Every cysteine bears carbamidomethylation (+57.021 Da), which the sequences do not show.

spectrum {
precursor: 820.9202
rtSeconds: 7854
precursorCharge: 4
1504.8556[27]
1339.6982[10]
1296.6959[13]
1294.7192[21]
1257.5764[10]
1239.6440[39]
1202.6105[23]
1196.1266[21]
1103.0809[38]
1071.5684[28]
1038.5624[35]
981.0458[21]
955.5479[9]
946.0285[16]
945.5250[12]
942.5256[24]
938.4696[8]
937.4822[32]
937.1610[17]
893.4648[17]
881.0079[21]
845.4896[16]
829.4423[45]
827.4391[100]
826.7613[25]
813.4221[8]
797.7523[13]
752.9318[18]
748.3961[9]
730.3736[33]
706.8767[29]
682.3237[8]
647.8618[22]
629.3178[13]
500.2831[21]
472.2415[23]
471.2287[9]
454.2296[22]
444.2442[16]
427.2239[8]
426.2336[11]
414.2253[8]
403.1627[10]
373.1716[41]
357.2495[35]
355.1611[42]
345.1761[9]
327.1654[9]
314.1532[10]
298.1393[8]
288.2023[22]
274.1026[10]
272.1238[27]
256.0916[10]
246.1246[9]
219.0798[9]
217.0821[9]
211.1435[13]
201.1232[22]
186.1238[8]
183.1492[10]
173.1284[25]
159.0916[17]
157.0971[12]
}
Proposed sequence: VGDTVMSISWEDAEAGKPLPEIKPGNAMPLK
Posterior probability: 0.99
Not ruled out: none
Modifications: none
Monoisotopic mass: 3279.6519 Da
Precursor error: -0.1 ppm
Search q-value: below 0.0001
Protein: Large ribosomal subunit protein uL2 (rplB, O66434)
Location: 128-158
Peak assignments: b2 at 157.0971; immonium W at 159.0916; internal-TV-CO at 173.1284; internal-PL-CO at 183.1492; internal-GK at 186.1238; internal-TV at 201.1232; internal-PL at 211.1435; internal-DT at 217.0821; internal-MS at 219.0798; internal-GDT-H2O at 256.0916; b3 at 272.1238; internal-GDT at 274.1026; a4 at 345.1761; b4-H2O at 355.1611; y3 at 357.2495; b4 at 373.1716; internal-SWE at 403.1627; y8^2+ at 414.2253; a5 at 444.2442; b5-H2O at 454.2296; b5 at 472.2415; y12^2+ at 647.8618; y14^2+ at 752.9318; y22^3+ at 797.7523; y23^3+ at 826.7613; y8 at 827.4391; y16^2+ at 845.4896; y17^2+ at 881.0079; y25^3+ at 893.4648; y18^2+ at 945.5250; y18^2+ 13C at 946.0285; y9 at 955.5479; y19^2+ at 981.0458; y20^2+ at 1038.5624; y21^2+ at 1103.0809; y22^2+ at 1196.1266; y23^2+ at 1239.6440; y12 at 1294.7192; y25^2+ at 1339.6982; y14 at 1504.8556
Further peaks fit a co-eluting peptide: AGTPLMEIVTEPDIR (2+, m/z 821.43): y2 at 288.2023; b4 at 327.1654; y4 at 500.2831; y6 at 730.3736; b8 at 813.4221; y7 at 829.4423; y8 at 942.5256; y9 at 1071.5684; y10 at 1202.6105

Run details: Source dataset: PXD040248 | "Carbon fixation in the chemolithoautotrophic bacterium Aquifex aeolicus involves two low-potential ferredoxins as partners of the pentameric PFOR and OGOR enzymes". Sample: Aquifex aeolicus. The proteins had been digested by trypsin. Tandem mass spectra were obtained on Q Exactive by means of HCD fragmentation.